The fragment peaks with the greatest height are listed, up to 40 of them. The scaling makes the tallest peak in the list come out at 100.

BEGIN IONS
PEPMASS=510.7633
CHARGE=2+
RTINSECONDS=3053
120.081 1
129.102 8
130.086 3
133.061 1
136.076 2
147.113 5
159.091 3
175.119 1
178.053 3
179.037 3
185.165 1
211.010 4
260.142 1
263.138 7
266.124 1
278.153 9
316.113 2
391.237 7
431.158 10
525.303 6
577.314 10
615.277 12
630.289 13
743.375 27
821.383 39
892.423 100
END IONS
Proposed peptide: KADEWLMK
Confidence: 0.99
Alternative assignments: nothing close
Mods: none; Explained intensity: 85%; Cleavages seen: 6 of 7; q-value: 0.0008; Order taken from the database: D3-E4
Peak labels: 129.102: y1-H2O; 130.086: y1-NH3; 147.113: y1; 159.091: immonium W; 260.142: y2-H2O; 278.153: y2; 316.113: int. ADE; 391.237: y3; 431.158: int. DEW; 577.314: y4; 630.289: b5; 743.375: b6; 821.383: y6; 892.423: y7

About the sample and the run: The sample comes from Homo sapiens. Decellularized tissue sections; ECM enriched, solubilized in 8 M urea, reduced, alkylated, Lys-C and trypsin digested; label-free nanoUPLC-MS/MS (Orbitrap), Mascot search. Recorded for this sample: clinical group: ovarian cancer metastasis; extract: ECM enrichment, urea solubilization, trypsin digest. Digestion enzyme: trypsin. Measured on Q Exactive.